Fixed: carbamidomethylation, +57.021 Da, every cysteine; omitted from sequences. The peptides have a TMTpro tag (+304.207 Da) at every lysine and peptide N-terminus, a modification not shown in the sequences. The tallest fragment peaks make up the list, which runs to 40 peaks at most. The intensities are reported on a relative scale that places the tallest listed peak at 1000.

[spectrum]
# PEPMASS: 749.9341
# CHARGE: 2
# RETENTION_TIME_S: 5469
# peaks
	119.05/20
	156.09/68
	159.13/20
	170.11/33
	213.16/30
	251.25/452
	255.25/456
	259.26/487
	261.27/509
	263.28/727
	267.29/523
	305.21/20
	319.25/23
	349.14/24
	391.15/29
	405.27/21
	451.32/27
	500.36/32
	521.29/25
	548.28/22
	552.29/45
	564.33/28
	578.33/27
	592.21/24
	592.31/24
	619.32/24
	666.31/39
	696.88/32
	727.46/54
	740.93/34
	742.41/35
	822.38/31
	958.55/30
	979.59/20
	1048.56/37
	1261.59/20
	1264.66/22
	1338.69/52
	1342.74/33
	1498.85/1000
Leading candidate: DTDDALLK
Conf.: very likely
Mods: only the fixed ones
Elemental formula: C53[13C]14H113N11[15N]4O22
Calculated monoisotopic mass: 1497.8536 Da
Precursor error: +0.1 ppm
Bonds covered: 3 of 7
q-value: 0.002
Neutral mass: 1497.854 Da
Fragment annotation:
451.32	y1 +K
521.29	b2 +DT
822.38	b5 +DDA
1048.56	b7 +LL
740.93	p-H2O(2+)
1498.85	p
305.21	intact tag

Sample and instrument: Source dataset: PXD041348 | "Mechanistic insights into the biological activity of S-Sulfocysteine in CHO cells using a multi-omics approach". The analysed material came from Cricetulus griseus. Proteins were cut into peptides with trypsin. The mass spectrometer used for acquisition was timsTOF Pro.